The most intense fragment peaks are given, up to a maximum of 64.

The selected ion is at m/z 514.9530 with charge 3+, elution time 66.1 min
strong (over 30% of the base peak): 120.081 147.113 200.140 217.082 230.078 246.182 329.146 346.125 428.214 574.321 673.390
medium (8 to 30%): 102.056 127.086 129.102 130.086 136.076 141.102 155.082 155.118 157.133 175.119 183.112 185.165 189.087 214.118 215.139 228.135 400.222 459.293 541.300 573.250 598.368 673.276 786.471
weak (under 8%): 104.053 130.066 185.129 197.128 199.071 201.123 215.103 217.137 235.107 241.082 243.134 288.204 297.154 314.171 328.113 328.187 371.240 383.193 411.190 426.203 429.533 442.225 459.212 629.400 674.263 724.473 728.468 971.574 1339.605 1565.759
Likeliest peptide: NISEELALVDNVVK
Assignment confidence: 99%
Molecular formula: C67H115N17O24
Calculated monoisotopic mass: 1541.8301 Da
Precursor error: +4.6 ppm
Explained intensity: 54%
Bond coverage: 8 of 13
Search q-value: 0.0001
Protein match: SSD domain-containing protein (HMPREF9195_01202, A0AA87NQB9)
Ions assigned: 102.056: immonium E, 129.102: y1-18, 130.086: y1-17, 147.113: y1, 200.140: a2, 228.135: b2, 246.182: y2, 297.154: b3-18, 314.171: internal ELA, 328.113: internal SEE-18, 328.187: internal LVD, 329.146: internal VDN, 346.125: internal SEE, 426.203: b4-18, 428.214: internal VDNV, 459.212: internal ISEE, 459.293: y4, 573.250: b5, 574.321: y5, 673.390: y6, 786.471: y7

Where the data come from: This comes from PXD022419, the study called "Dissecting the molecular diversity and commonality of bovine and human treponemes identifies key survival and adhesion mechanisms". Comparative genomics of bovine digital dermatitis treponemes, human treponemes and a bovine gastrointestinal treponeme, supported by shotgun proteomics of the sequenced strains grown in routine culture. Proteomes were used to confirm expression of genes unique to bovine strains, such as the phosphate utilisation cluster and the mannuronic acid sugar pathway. The sample: material: cell pellet. Protein cleavage by trypsin. The peptides were measured on Q Exactive.